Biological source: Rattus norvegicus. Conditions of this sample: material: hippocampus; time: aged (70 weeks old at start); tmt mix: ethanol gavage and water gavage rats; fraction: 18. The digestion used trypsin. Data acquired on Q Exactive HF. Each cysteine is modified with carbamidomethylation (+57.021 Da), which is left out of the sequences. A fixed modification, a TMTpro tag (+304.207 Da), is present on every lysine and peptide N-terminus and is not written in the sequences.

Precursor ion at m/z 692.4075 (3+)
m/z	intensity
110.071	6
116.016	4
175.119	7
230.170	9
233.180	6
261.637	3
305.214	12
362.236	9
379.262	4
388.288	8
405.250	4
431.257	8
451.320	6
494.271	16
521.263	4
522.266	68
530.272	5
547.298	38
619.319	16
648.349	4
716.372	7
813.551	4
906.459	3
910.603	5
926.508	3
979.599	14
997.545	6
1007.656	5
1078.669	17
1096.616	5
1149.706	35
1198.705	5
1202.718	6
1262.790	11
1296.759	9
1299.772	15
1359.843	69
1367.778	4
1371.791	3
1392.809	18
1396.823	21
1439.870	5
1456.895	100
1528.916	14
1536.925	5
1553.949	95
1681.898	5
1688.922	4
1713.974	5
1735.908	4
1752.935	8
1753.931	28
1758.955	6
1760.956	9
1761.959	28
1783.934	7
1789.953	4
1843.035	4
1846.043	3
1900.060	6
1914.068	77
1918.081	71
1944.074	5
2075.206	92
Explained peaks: y1 175.119, intact tag 305.214, b1 362.236, PPPI internal 405.250, a2 494.271, b2 522.266, y5-NH3 530.272, y5 547.298, b3 619.319, b4 716.372, PIAVK internal 813.551, PPIAVK internal 910.603, b6 926.508, y6 979.599, b7 997.545, y7 1078.669, b8 1096.616, y8 1149.706, y9 1262.790, y10 1359.843, y11-NH3 1439.870, y11 1456.895, b9 1528.916, y12-NH3 1536.925, y12 1553.949, y13 1713.974, precursor 2075.206
Candidates, best first:
1. GCPPPIAVKPAFGR	almost certain
Theoretical neutral mass: 2074.2007 Da
Explained intensity: 61%
Bond coverage: 10 of 13
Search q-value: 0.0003